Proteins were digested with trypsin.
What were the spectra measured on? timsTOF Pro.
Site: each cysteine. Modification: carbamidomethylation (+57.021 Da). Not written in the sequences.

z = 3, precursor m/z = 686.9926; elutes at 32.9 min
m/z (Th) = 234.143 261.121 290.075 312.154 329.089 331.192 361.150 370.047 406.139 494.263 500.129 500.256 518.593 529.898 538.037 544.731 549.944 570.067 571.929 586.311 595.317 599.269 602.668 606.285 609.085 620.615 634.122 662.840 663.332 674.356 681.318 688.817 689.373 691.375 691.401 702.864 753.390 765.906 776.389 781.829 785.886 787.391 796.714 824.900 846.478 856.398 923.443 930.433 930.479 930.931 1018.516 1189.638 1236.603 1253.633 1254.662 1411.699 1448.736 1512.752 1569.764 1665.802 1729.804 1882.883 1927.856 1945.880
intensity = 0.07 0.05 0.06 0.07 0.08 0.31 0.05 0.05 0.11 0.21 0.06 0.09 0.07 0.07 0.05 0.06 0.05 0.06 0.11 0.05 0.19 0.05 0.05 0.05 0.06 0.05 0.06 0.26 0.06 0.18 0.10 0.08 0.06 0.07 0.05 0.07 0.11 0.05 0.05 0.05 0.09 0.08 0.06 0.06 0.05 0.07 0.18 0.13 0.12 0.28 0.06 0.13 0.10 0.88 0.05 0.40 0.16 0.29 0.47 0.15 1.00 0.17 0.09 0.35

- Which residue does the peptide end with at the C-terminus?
  K, lysine.

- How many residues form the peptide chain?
  It contains 18 residues.

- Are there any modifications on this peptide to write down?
  Reportable modification: yes; oxidation on M11.

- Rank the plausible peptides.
  1) LSECGTSAPYM[+15.9949]RPVYPSK (near certain)

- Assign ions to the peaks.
  234.143	y2
261.121	internal PY
312.154	b3-18
331.192	y3
406.139	internal CGTS
494.263	y4
662.840	y11^2
681.318	precursor-17^3
776.389	y14-18^2
846.478	y7
856.398	y15-18^2
1189.638	y10-64
1236.603	y10-17
1253.633	y10
1411.699	y12
1512.752	y13
1569.764	y14
1665.802	y15-64
1729.804	y15
1927.856	y17-18
1945.880	y17

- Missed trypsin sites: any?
  No, none.

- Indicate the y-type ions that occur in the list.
  y2, y3, y4, y7, y10, y11, y12, y13, y14, y15 and y17.

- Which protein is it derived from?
  Ectonucleotide pyrophosphatase/phosphodiesterase 2 (LOC116055694, A0A8C9XMB3, Sander lucioperca), residues 186 to 203.